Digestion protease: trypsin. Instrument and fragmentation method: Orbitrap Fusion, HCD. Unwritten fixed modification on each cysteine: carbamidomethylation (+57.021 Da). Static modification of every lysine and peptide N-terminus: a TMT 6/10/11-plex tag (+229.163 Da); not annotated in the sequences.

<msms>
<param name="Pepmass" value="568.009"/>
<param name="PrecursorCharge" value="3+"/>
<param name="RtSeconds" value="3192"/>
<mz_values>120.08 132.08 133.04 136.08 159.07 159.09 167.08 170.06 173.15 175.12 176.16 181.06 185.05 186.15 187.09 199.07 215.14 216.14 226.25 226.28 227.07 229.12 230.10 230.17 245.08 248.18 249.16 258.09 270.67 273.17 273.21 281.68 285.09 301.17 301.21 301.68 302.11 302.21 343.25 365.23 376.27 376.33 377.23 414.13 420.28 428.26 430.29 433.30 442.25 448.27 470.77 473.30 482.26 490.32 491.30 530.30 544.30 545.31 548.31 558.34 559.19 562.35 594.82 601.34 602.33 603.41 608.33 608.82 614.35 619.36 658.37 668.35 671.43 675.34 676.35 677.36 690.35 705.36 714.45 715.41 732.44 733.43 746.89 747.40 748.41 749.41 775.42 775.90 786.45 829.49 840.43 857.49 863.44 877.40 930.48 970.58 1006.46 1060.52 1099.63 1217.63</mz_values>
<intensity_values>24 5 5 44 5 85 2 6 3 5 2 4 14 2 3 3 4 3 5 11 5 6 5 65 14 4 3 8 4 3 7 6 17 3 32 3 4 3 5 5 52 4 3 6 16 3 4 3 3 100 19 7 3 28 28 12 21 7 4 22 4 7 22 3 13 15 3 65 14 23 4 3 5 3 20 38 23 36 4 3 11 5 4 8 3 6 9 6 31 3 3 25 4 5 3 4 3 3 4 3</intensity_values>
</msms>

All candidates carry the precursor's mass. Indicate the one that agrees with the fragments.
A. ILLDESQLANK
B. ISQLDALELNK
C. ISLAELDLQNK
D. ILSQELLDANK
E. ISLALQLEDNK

The answer is B.

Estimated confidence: near certain, 99%
Peak identities:
230.17  cleaved tag
302.21  y3++
343.25  b1
376.27  y1
430.29  b2
473.30  y2-NH3
490.32  y2
558.34  b3
603.41  y3
671.43  b4
714.45  y4-H2O
715.41  y4-NH3
732.44  y4
786.45  b5
829.49  a6
857.49  b6
970.58  b7
1099.63  b8